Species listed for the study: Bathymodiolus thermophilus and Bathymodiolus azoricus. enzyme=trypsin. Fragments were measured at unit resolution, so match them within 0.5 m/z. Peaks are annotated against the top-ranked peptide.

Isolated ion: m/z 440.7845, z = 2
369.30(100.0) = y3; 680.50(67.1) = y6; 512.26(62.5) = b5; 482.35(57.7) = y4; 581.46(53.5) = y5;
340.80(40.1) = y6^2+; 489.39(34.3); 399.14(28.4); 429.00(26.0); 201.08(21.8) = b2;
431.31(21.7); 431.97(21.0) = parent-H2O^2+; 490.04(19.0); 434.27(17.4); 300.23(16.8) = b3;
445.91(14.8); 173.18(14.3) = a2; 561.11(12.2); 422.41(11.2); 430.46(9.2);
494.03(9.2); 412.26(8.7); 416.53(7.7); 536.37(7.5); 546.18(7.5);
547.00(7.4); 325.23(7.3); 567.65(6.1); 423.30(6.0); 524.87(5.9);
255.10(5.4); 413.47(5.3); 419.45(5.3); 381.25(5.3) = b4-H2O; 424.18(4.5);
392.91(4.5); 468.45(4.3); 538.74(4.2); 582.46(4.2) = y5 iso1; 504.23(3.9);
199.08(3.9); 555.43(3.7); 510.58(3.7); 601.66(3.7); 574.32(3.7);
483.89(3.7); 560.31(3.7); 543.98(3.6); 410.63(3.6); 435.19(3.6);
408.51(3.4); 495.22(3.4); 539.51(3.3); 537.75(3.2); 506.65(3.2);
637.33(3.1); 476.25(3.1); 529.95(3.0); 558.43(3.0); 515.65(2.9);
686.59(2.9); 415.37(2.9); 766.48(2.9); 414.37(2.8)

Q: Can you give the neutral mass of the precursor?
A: (m/z − 1.00728) × 2 = 879.554 Da.

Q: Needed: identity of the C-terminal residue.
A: Arginine [R].

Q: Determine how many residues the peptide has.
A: 8 residues.

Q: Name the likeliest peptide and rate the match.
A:
* SIVVIPPR: 98%

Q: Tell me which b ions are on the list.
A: b2, b3 and b5.

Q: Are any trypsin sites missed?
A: Missed sites: 0.

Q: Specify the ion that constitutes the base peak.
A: m/z: 369.30 | Ion: y3 | Description: the last 3 residues (PPR), charge 1+

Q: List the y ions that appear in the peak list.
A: y3, y4, y5 and y6.